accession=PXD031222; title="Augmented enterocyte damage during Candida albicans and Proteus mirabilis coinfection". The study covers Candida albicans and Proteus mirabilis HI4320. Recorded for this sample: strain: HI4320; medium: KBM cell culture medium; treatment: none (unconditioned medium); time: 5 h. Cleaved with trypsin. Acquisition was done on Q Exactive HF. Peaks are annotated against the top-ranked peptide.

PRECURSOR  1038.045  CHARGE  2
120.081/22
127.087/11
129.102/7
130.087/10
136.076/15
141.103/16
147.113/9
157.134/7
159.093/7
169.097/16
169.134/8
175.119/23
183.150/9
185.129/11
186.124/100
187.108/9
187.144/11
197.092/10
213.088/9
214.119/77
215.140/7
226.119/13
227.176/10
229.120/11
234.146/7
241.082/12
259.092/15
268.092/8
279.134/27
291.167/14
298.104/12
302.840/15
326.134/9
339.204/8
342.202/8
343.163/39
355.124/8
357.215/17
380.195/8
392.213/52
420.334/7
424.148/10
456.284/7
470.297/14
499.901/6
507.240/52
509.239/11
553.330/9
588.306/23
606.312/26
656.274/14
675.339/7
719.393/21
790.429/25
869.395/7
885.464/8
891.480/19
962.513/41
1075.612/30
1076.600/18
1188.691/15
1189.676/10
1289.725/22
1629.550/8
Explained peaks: 129.102 -> y1-H2O | 130.087 -> y1-NH3 | 147.113 -> y1 | 157.134 -> internal IA-CO | 185.129 -> internal IA | 186.124 -> a2 | 187.144 -> internal LT-CO | 197.092 -> b2-NH3 | 214.119 -> b2 | 215.140 -> internal LT | 227.176 -> internal II | 229.120 -> internal VE | 234.146 -> y2 | 241.082 -> internal EE-H2O | 259.092 -> internal EE | 291.167 -> y3 | 326.134 -> b3-NH3 | 343.163 -> b3 | 357.215 -> internal IATA | 392.213 -> y4 | 507.240 -> y5 | 588.306 -> y6-H2O | 606.312 -> y6 | 719.393 -> y7 | 790.429 -> y8 | 869.395 -> b9-H2O | 891.480 -> y9 | 962.513 -> y10 | 1075.612 -> y11 | 1188.691 -> y12 | 1289.725 -> y13
Rank 1: NVEEGGSLTIIATALVDTGSK - 0.99
PTMs: none
Molecular formula: C88H151N23O34
Backbone bonds with an ion: 15 of 20
Protein's organism: Proteus mirabilis
Observed mass: 2074.075 Da